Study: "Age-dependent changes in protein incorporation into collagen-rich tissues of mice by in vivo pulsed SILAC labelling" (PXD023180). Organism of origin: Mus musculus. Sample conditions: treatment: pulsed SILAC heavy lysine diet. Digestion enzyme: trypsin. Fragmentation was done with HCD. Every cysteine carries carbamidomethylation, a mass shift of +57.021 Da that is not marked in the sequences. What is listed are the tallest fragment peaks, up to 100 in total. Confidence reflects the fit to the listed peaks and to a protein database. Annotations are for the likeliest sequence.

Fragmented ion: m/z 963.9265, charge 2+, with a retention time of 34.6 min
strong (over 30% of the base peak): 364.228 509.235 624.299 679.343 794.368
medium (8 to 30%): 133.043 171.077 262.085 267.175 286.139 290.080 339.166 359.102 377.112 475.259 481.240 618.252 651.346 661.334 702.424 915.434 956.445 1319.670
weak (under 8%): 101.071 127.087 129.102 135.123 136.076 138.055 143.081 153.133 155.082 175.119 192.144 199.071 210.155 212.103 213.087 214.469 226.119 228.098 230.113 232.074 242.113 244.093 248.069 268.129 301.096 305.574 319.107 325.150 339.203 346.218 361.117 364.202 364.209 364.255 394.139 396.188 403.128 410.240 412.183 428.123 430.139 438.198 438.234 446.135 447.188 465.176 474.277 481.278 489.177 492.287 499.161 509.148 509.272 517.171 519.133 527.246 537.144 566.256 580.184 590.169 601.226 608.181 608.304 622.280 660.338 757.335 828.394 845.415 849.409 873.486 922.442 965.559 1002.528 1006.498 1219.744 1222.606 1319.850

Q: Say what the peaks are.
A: [(101.071, "imm Q"), (133.043, "a1"), (135.123, "y1-H2O"), (136.076, "imm Y"), (153.133, "y1"), (192.144, "y2-H2O"), (210.155, "y2"), (212.103, "PGG internal"), (226.119, "APG internal"), (262.085, "a2"), (267.175, "y3"), (290.080, "b2"), (301.096, "SCA-H2O internal"), (319.107, "SCA internal"), (339.203, "PIQ internal"), (346.218, "y4-H2O"), (359.102, "b3-H2O"), (364.228, "y4"), (377.112, "b3"), (447.188, "PGYE internal"), (475.259, "y5-NH3"), (492.287, "y5"), (509.148, "a4"), (519.133, "b4-H2O"), (537.144, "b4"), (580.184, "a5"), (590.169, "b5-H2O"), (608.181, "b5"), (618.252, "PGYEGN internal"), (660.338, "y13^2"), (702.424, "y7"), (873.486, "y9"), (1002.528, "y10"), (1222.606, "y12"), (1319.670, "y13")]

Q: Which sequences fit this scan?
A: CESCAPGYEGNPIQPGGK[+6.0201]
Estimated probability: 99%

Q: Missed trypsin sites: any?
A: None were missed.